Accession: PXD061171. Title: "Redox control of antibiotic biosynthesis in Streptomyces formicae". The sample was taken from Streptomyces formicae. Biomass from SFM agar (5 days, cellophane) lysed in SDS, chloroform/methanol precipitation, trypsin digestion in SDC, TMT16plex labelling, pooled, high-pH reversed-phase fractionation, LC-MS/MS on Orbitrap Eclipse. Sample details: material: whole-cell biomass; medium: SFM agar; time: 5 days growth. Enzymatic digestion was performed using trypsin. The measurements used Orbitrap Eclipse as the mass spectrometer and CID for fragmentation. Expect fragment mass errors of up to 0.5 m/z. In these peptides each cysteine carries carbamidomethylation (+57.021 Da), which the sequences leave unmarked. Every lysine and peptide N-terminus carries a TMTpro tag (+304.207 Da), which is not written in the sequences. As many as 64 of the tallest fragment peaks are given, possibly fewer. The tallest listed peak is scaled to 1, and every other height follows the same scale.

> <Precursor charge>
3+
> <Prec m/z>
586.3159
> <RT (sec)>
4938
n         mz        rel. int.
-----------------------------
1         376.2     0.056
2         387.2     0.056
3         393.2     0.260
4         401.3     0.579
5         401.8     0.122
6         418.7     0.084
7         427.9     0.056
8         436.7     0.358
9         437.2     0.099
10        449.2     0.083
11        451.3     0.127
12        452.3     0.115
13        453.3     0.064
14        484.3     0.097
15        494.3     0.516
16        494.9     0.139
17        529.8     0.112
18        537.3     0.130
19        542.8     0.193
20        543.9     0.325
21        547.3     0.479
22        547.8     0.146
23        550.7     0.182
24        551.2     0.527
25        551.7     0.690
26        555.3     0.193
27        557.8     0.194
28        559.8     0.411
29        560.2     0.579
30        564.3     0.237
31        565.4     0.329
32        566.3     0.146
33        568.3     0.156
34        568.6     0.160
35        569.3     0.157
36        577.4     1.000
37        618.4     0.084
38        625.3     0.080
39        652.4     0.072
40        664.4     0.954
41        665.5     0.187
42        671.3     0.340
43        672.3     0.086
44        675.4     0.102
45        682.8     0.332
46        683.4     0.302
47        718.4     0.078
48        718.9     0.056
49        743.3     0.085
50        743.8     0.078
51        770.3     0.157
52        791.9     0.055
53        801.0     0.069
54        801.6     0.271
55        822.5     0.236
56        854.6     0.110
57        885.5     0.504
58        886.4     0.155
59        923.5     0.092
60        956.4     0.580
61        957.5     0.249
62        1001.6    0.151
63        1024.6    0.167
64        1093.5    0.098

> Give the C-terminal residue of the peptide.
That is arginine (R).

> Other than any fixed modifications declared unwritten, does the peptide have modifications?
No, none.

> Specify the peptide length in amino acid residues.
12 residues long.

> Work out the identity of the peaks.
393.2 y3, 671.3 y5, 770.3 y6, 885.5 y7, 956.4 y8, 1093.5 y9, 547.3 y9++, 565.4 b2, 664.4 b3, 801.6 b4, 401.3 b4++, 436.7 b5++, 494.3 b6++, 543.9 b7++, 625.3 b8++, 682.8 b9++, 718.4 b10++, 791.9 b11++, 376.2 y3-NH3, 854.6 b5-H2O, 566.3 b2 iso1, 665.5 b3 iso1, 672.3 y5 iso1, 886.4 y7 iso1, 957.5 y8 iso1

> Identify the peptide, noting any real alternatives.
FIVHADVYDAFR (prob. 99%)

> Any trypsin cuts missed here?
There are none.

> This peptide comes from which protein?
Succinate-semialdehyde dehydrogenase [NAD], Succinate-semialdehyde dehydrogenase [NAD(P)+] (KY5_7320c, A0A291QL97), residues 274 to 285.

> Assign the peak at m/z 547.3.
The annotation at m/z 547.3 is y9++, which stands for the last 9 residues (HADVYDAFR), charge 2+.

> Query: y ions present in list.
y3, y5, y6, y7, y8 and y9.